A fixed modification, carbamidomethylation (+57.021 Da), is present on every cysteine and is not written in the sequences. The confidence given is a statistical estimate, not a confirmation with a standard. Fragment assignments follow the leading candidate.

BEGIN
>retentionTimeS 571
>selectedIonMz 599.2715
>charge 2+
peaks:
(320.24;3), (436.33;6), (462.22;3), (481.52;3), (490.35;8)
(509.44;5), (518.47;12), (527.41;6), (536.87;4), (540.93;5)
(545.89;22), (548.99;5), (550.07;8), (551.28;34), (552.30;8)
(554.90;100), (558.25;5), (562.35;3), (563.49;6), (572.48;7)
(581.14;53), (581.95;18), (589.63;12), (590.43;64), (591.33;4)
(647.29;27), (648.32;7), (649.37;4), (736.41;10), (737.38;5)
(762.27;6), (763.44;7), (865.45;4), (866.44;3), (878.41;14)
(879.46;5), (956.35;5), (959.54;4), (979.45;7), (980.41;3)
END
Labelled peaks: 320.24: y3; 647.29: y6; 762.27: y7; 956.35: y9; 436.33: b4; 551.28: b5; 648.32: b6; 763.44: b7; 878.41: b8; 979.45: b9; 554.90: b10^2; 545.89: b10-H2O^2; 590.43: parent-H2O^2; 552.30: b5 13C; 879.46: b8 13C; 980.41: b9 13C
Best candidate: LKGHDPDDTEA
Conf.: secure
Close rivals: none found
Mods: none; Error: -2.1 ppm; Bonds covered: 8 of 10; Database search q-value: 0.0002; Residues the ladder does not order: L1-K2, G3-H4

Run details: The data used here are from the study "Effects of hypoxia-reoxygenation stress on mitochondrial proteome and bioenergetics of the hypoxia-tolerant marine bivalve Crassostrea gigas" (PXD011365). Material from Magallana gigas was analysed. Conditions of this sample: material: gill mitochondria; extract: phosphoprotein-enriched mitochondrial proteins. The peptides come from proteins digested with trypsin. Fragmentation by CID. Low-resolution MS/MS; allow 0.5 m/z on fragment masses.